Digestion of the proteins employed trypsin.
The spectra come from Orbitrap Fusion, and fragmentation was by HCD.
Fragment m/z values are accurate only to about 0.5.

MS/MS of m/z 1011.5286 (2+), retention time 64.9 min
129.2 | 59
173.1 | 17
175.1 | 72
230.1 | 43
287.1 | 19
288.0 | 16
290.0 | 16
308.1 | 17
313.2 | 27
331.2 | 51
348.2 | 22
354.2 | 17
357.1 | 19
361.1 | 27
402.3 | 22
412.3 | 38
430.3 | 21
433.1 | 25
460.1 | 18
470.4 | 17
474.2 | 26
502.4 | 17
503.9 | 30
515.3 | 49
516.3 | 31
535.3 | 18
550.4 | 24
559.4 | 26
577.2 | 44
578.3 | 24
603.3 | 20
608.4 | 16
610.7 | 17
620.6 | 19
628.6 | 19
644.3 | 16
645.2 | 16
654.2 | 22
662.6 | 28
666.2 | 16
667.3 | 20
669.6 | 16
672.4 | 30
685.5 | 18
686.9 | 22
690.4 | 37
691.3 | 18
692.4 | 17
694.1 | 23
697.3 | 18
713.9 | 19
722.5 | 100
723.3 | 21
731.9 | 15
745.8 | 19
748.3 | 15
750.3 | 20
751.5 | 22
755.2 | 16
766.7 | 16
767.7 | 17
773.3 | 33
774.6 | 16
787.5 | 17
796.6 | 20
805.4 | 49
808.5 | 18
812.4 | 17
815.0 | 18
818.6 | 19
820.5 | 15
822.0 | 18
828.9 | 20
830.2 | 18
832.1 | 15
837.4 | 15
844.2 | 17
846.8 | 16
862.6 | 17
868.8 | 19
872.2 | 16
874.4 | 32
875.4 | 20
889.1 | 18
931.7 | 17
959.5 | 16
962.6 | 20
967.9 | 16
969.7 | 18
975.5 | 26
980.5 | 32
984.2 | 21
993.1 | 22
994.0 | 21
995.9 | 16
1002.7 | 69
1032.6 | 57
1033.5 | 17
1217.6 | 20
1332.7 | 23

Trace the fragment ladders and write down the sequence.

Precursor at m/z 1011.5286 and 2+, hence neutral mass 2021.043 Da.

Take water plus a proton (19.018) as the start and read the y series from the C-terminus:
y1 175.1: +156.1 = R
y2 290.0: +114.9 = D
y3 361.1: +71.1 = A
y4 474.2: +113.1 = L/I
y5 603.3: +129.1 = E
y7 773.3: +170.0 = possibly A + V, or G + L/I
y8 874.4: +101.1 = T
y9 975.5: +101.1 = T
y10 1032.6: +57.1 = G
y 1217.6: +185.0 = possibly A + N, or G + K/Q
y 1332.7: +115.1 = D
Whole peptide (MH+) minus the last y ion: 689.3 = an unread stretch

b ladder from the N-terminus, baseline proton = 1.007:
b2 230.1: +229.1 = possibly D + N, or K/Q + T
b3 331.2: +101.1 = T
b4 430.3: +99.1 = V
b5 577.2: +146.9 = F
b6 690.4: +113.2 = L/I
b7 805.4: +115.0 = D

Together the steps give (229.1 Da)TVFLD(185.0 Da)GTT(170.0 Da)ELADR, with each open stretch written as its mass. I and L are not distinguished.

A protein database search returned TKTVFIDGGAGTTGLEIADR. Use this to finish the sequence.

229.1: TK, 229.143 by calculation
185.0: GGA, 185.080 by calculation
170.0: GL, 170.106 by calculation
Whole peptide: calculated 2021.043 Da, measured 2021.043.

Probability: 99%
Marked peaks: y1 (175.1), b2 (230.1), y2 (290.0), b3-H2O (313.2), b3 (331.2), y3 (361.1), a4 (402.3), b4-H2O (412.3), b4 (430.3), y4 (474.2), b5 (577.2), y5 (603.3), b6-H2O (672.4), b6 (690.4), b6 M+1 (691.3), y15++ (723.3), y7 (773.3), b7-H2O (787.5), b7 (805.4), y8 (874.4), y8 M+1 (875.4), y9 (975.5), precursor-H2O++ (1002.7), y10 (1032.6), y10 M+1 (1033.5), y13 (1217.6), y14 (1332.7)